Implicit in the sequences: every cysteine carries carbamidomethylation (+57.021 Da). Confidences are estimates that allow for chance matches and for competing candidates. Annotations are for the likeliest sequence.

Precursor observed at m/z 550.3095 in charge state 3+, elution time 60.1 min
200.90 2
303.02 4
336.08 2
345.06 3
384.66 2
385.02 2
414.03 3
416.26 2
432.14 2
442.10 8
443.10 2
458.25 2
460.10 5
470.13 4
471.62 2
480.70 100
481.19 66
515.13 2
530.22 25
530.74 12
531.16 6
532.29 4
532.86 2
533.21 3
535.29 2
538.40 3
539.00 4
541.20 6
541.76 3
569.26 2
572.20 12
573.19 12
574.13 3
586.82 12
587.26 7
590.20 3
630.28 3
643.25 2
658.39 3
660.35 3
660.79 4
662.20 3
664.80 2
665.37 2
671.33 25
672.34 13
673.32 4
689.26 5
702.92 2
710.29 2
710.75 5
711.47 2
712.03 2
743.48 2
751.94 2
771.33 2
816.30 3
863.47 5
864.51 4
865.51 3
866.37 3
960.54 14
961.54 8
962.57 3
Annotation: 303.02 y3 | 863.47 y8 | 432.14 y8(2+) | 960.54 y9 | 480.70 y9(2+) | 530.22 y10(2+) | 586.82 y11(2+) | 660.35 y12(2+) | 590.20 b6 | 689.26 b7 | 460.10 b5-NH3 | 572.20 b6-H2O | 671.33 b7-H2O | 672.34 b7-H2O 13C | 961.54 y9 13C
Ranking:
1. QGGSFIVPPNLVHGVK (0.99)
Modifications: none | Explained intensity: 51% | Bonds covered: 6 of 15 | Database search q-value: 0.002

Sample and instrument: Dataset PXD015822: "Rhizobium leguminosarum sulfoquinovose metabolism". Sample species: Rhizobium cf. leguminosarum. Conditions of this sample: material: whole cell lysate; treatment: sulfoquinovose. The proteins underwent trypsin digestion. How were the spectra acquired? On LTQ Orbitrap Elite, using CID. Low-resolution MS/MS; allow 0.5 m/z on fragment masses.